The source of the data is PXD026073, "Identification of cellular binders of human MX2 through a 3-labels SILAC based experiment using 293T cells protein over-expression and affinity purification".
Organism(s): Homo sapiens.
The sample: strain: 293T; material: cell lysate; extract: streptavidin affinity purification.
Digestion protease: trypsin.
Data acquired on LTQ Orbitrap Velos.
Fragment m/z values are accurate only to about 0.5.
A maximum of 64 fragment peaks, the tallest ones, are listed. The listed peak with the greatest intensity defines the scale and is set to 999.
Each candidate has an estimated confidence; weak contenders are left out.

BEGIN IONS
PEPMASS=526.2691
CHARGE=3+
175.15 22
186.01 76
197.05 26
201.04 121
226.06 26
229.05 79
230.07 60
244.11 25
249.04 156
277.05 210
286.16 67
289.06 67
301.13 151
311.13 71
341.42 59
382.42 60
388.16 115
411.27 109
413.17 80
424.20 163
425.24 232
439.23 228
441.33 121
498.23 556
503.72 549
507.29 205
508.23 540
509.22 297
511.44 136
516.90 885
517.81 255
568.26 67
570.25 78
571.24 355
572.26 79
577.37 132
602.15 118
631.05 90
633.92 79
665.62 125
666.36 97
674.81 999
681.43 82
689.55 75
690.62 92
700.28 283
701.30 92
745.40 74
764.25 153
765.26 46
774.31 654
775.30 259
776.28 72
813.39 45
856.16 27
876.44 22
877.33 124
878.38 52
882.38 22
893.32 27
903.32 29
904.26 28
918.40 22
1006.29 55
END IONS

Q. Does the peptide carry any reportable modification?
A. Yes, the following: a heavy SILAC label on R4, carbamidomethylation on C11 and a SILAC label on K12.

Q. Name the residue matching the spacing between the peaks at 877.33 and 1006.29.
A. The residue mass of glutamate (E) is 129.04, which matches the gap of 128.96.

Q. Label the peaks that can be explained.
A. [(311.13, "y2"), (424.20, "y3"), (571.24, "y4"), (286.16, "y4(2+)"), (700.28, "y5"), (813.39, "y6"), (674.81, "y10(2+)"), (229.05, "b2"), (764.25, "b6"), (877.33, "b7"), (439.23, "b7(2+)"), (1006.29, "b8"), (503.72, "b8(2+)"), (577.37, "b9(2+)"), (633.92, "b10(2+)"), (568.26, "b9-H2O(2+)"), (201.04, "a2"), (572.26, "y4 isotope"), (701.30, "y5 isotope"), (765.26, "b6 isotope"), (878.38, "b7 isotope")]

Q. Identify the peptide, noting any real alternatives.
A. DIER(+6)EDIEFIC(cam)K(+4)
Certainty: confident, 99%

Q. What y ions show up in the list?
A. y2, y3, y4, y5, y6 and y10.